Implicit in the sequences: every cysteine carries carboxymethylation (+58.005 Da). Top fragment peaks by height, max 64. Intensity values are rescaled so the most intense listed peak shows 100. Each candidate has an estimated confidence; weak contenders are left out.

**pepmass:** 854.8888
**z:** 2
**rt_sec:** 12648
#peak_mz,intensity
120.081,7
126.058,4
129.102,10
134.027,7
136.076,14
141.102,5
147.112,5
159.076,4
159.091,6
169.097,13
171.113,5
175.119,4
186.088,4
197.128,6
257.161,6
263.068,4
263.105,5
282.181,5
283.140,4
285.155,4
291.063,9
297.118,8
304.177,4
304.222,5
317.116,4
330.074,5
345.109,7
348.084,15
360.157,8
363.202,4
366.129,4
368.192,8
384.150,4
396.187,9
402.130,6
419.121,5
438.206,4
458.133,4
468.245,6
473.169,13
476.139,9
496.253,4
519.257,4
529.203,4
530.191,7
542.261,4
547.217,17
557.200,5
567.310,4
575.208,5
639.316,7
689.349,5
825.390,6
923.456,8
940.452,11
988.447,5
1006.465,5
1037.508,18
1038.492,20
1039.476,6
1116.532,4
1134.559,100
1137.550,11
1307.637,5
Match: CEGAGVPPPAFEWYK (99%)
Explained intensity: 59%
Bonds covered: 9 of 14
Measured neutral mass: 1707.763 Da
Explained peaks: 1134.559 y9; 1037.508 y8; 547.217 a6; 348.084 b3; 136.076 imm(Y); 169.097 int. PA; 940.452 y7; 129.102 y1-H2O; 291.063 b2; 476.139 b5; 134.027 a1; 120.081 imm(F); 825.390 y6-H2O; 159.091 imm(W); 197.128 int. VP; 557.200 b6-H2O; 141.102 int. PA-CO; 330.074 b3-H2O; 419.121 b4; 575.208 b6; 147.112 y1; 263.068 a2; 458.133 b5-H2O; 496.253 y3; 363.202 int. PPPA; 1116.532 y9-H2O; 285.155 int. GAGV; 186.088 int. GAG; 542.261 int. PPAFE; 519.257 y8 2+

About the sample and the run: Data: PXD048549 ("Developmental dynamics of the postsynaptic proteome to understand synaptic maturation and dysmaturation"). The study covers Callithrix jacchus and Mus musculus. Conditions of this sample: health: normal; time: adult; extract: postsynaptic density fraction. Cleavage enzyme: trypsin. Instrument: Q Exactive HF-X (fragmentation by HCD).